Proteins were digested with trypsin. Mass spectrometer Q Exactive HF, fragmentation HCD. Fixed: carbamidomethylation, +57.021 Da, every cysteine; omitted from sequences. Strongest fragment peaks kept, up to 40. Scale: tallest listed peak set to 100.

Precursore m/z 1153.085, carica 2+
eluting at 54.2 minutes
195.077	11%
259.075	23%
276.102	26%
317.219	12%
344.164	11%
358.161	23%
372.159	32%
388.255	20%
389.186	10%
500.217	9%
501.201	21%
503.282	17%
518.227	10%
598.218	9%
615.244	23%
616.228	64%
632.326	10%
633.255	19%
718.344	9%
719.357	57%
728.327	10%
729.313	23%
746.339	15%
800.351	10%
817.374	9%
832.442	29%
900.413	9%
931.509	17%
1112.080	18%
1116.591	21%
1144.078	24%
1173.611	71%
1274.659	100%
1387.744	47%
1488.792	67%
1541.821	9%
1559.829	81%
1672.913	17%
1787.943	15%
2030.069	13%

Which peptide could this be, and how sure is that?
QM(ox)LEDIATLTGGQVISEDAGLK
Estimated probability: 99%

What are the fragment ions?
259.075 = b2-NH3; 276.102 = b2; 317.219 = y3; 358.161 = int LED; 372.159 = b3-NH3; 388.255 = y4; 389.186 = b3; 500.217 = b4-H2O; 501.201 = b4-NH3; 503.282 = y5; 518.227 = b4; 615.244 = b5-H2O; 616.228 = b5-NH3; 632.326 = y6; 633.255 = b5; 718.344 = a6; 719.357 = y7; 728.327 = b6-H2O; 729.313 = b6-NH3; 746.339 = b6; 800.351 = b7-NH3; 817.374 = b7; 832.442 = y8; 900.413 = b8-H2O; 931.509 = y9; 1116.591 = y11; 1144.078 = prec-H2O++; 1173.611 = y12; 1274.659 = y13; 1387.744 = y14; 1488.792 = y15; 1541.821 = y16-H2O; 1559.829 = y16; 1672.913 = y17; 1787.943 = y18; 2030.069 = y20

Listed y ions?
y3, y4, y5, y6, y7, y8, y9, y11, y12, y13, y14, y15, y16, y17, y18 and y20.

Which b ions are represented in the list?
b2, b3, b4, b5, b6 and b7.

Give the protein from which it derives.
Chaperonin GroEL 1 (groEL1, Q05972), residues 286 to 307.

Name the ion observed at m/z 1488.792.
The annotation at m/z 1488.792 is y15, which stands for the last 15 residues (TLTGGQVISEDAGLK), charge 1+.